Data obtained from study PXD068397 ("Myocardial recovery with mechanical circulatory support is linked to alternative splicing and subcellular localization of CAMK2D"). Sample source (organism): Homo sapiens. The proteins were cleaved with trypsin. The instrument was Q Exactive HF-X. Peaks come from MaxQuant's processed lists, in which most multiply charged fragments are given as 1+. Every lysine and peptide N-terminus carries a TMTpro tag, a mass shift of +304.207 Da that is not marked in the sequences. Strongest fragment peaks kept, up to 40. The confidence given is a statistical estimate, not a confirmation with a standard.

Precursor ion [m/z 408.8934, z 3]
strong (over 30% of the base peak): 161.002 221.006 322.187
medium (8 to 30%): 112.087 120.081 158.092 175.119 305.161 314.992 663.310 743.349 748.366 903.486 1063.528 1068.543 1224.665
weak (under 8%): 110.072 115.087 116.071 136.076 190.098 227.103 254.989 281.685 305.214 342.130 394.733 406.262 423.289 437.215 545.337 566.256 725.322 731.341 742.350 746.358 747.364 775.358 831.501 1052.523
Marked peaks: [(322.187, "y2"), (175.119, "y1"), (663.310, "y5"), (120.081, "F immonium"), (903.486, "b5"), (1224.665, "prec"), (305.161, "y2-NH3"), (112.087, "R-NH3 immonium"), (158.092, "y1-NH3"), (342.130, "internal PED"), (305.214, "tag ion"), (437.215, "y3"), (545.337, "b2-NH3"), (406.262, "b1"), (566.256, "y4"), (394.733, "b4^2"), (227.103, "internal PE"), (281.685, "b2^2")]
Top hit: TRPEDFR (very strong)
Modifications: only the fixed ones
Calculated mass: 1223.6583 Da
Backbone bonds with an ion: 6 of 6
From protein: Insulin receptor (INSR, P06213)
Protein positions: 68-74
Protein's organism: Homo sapiens
Measured neutral mass: 1223.658 Da
Order not shown by the fragments: none